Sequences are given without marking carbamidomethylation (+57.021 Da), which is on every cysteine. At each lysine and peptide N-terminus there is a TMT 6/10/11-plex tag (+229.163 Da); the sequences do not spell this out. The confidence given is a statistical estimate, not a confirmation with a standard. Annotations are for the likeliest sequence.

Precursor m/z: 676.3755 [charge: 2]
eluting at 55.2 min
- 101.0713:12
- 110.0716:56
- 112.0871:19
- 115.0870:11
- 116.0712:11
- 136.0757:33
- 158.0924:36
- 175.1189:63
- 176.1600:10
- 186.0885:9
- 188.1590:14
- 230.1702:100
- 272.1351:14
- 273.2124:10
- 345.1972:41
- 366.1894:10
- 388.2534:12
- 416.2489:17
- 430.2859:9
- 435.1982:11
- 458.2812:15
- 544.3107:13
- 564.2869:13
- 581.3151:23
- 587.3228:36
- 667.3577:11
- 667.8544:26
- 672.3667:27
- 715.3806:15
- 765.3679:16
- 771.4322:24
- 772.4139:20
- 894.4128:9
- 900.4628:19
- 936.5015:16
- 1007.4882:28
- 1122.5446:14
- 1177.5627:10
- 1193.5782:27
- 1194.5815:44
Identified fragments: y1 +R 175.1189, y5 581.3151, y8 +QQV 936.5015, b1 +W 416.2489, b2 +Q 544.3107, b3 +Q 672.3667, b4 +V 771.4322, y1-17 158.0924, y3-17 366.1894, y5-17 564.2869, a1 388.2534, immonium Q 101.0713, immonium H 110.0716, immonium R-17 112.0871, whole tag 230.1702
Ranking:
  WQQVPTHAR (confident, 99%)
Elemental formula: C58[13C]4H95N18[15N]O15 | Calculated monoisotopic mass: 1350.7360 Da | Precursor error: +0.4 ppm | Cleavages seen: 5 of 8 | Taxon: Canis lupus | Measured neutral mass: 1350.736 Da
Probably co-isolated: DLEQGQYGGR, 2+, precursor 676.34. Ions: b2 458.2812, b3 587.3228, b4 715.3806, y7 765.3679, b6 900.4628, y9 1007.4882, b9 1177.5627

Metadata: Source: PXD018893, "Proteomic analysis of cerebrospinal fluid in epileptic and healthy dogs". The sample was taken from Canis lupus familiaris. Cerebrospinal fluid proteomes of healthy dogs, dogs with idiopathic epilepsy with or without antiepileptic medication, and dogs with seizures due to structural brain abnormalities were compared. Individual samples were TMT-labelled and multiplexed with a pooled internal standard. Sample conditions: material: cerebrospinal fluid. Cleavage enzyme: trypsin. Instrument | Q Exactive Plus.